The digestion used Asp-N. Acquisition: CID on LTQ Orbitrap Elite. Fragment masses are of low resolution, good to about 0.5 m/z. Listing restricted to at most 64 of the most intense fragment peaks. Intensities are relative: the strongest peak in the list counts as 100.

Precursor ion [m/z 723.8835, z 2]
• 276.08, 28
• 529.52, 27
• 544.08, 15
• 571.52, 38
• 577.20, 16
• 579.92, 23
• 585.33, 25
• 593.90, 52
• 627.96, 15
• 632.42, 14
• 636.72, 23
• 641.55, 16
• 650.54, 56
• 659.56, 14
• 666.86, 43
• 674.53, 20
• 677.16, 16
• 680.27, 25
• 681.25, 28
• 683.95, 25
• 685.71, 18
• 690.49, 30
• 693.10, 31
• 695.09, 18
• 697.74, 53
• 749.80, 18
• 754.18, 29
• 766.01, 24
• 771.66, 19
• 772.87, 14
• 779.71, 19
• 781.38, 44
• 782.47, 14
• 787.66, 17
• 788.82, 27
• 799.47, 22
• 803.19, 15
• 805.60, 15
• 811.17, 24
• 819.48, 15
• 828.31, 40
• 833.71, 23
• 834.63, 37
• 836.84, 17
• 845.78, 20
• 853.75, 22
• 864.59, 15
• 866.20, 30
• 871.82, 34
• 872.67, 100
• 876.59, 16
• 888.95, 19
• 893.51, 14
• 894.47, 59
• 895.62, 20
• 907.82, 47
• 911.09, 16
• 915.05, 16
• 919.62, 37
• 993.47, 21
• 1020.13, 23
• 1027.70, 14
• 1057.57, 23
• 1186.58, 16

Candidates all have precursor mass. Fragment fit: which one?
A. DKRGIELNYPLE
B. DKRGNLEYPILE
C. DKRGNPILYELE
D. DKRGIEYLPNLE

(C)
Matches (b and y ions) = 4 for A, 7 for B, 11 for C and 5 for D.

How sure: 0.99
Marked peaks:
666.86	y11 2+
571.52	b5
781.38	b7
894.47	b8
1057.57	b9
1186.58	b10
593.90	b10 2+
650.54	b11 2+
876.59	y7 or b8-H2O
782.47	b7 isotope
895.62	b8 isotope